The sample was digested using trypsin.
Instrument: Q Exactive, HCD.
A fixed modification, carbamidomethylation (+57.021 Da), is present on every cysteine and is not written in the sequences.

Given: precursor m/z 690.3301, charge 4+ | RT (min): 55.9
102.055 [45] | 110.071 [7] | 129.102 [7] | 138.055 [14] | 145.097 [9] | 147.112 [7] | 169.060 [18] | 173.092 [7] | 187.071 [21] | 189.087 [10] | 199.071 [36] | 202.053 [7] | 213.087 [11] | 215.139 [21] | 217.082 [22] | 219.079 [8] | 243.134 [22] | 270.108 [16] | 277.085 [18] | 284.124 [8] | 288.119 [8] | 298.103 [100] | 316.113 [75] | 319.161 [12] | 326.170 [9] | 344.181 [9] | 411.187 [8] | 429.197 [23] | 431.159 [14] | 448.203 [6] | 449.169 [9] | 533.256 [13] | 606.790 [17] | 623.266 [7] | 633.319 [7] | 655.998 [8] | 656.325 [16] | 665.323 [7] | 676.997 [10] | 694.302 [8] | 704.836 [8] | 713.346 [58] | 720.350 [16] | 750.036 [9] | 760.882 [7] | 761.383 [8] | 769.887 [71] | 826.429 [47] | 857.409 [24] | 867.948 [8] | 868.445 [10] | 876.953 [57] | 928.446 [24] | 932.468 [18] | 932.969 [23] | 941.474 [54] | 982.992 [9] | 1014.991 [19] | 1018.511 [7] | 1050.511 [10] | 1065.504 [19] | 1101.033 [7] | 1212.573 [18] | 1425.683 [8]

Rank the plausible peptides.
[Acetyl]-GSELETAM[Oxidation]ETLINVFHAHSGKEGDK
Estimated confidence: 99%

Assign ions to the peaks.
102.055 (immonium E), 110.071 (immonium H), 129.102 (y1-H2O), 145.097 (int TA-CO), 147.112 (y1), 169.060 (b2-H2O), 173.092 (int TA), 187.071 (b2), 189.087 (int SE-CO), 199.071 (int SE-H2O), 215.139 (int TL), 217.082 (int SE), 219.079 (int AM[Oxidation]), 243.134 (int EL), 277.085 (int M[Oxidation]E), 288.119 (a3), 298.103 (b3-H2O), 316.113 (b3), 319.161 (y3), 326.170 (int LET-H2O), 344.181 (int LET), 411.187 (b4-H2O), 429.197 (b4), 448.203 (y4), 449.169 (int ETAM[Oxidation]), 533.256 (y10 2+), 606.790 (y11 2+), 633.319 (y6), 656.325 (y12 2+), 676.997 (y18 3+), 704.836 (y13-NH3 2+), 713.346 (y13 2+), 720.350 (y7), 760.882 (y14-H2O 2+), 761.383 (y14-H2O 2+ 13C), 769.887 (y14 2+), 826.429 (y15 2+), 857.409 (y8), 867.948 (y16-H2O 2+), 868.445 (y16-NH3 2+), 876.953 (y16 2+), 928.446 (y9), 932.468 (y17-H2O 2+), 932.969 (y17-NH3 2+), 941.474 (y17 2+), 982.992 (y18-CH4SO 2+), 1014.991 (y18 2+), 1018.511 (y19-CH4SO 2+), 1050.511 (y19 2+), 1065.504 (y10), 1101.033 (y20 2+), 1212.573 (y11), 1425.683 (y13)

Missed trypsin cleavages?
Missed sites: 1, after K21.